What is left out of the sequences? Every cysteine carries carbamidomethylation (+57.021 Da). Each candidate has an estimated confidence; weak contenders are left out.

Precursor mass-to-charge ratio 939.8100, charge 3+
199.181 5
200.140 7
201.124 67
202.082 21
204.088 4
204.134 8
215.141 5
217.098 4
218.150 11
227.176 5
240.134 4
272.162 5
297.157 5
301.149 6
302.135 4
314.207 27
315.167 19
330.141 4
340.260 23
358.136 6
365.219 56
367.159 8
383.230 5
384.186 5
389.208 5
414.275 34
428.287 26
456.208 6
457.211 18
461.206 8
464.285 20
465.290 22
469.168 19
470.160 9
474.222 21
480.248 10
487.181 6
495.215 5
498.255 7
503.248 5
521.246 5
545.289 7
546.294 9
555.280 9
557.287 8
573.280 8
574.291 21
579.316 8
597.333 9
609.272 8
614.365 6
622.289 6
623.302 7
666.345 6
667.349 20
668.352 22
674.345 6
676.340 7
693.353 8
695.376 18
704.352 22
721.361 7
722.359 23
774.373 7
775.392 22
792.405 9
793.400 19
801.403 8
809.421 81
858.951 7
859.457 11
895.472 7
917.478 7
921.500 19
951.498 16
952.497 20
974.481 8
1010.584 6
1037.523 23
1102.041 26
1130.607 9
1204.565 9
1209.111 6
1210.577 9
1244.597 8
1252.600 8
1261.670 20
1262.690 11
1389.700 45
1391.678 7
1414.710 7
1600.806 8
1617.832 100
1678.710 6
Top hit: SLLSNVEGDNAVPMQHNNRPTQPLKG at M+1 (0.45); alternatively SLLSN(+0.98)VEGDNAVPMQHNNRPTQPLKG (0.45)
The extra dalton could be deamidation or an isotope peak.
Species: Homo sapiens
Neutral mass: 2816.408 Da (M+1 peak)
Assignments (first sequence):
201.124 → b2
204.134 → y2
297.157 → internal LSN-H2O
301.149 → internal SNV
314.207 → b3
315.167 → internal LSN
358.136 → internal GDNA
383.230 → b4-H2O
414.275 → y4
498.255 → b5-NH3
597.333 → b6-NH3
695.376 → y12²⁺
809.421 → y14²⁺
858.951 → y15²⁺
859.457 → y15²⁺ iso1
951.498 → y17²⁺
1010.584 → y9
1037.523 → y19²⁺
1102.041 → y20²⁺
1261.670 → y11
1600.806 → y14-NH3
1617.832 → y14

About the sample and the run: The material is from Homo sapiens. The sample: material: colon mucosa biopsy (sigmoid); clinical group: healthy control; method: nanoLC C18, Q Exactive Plus, positive DDA, label-free. MS/MS fragmentation: HCD.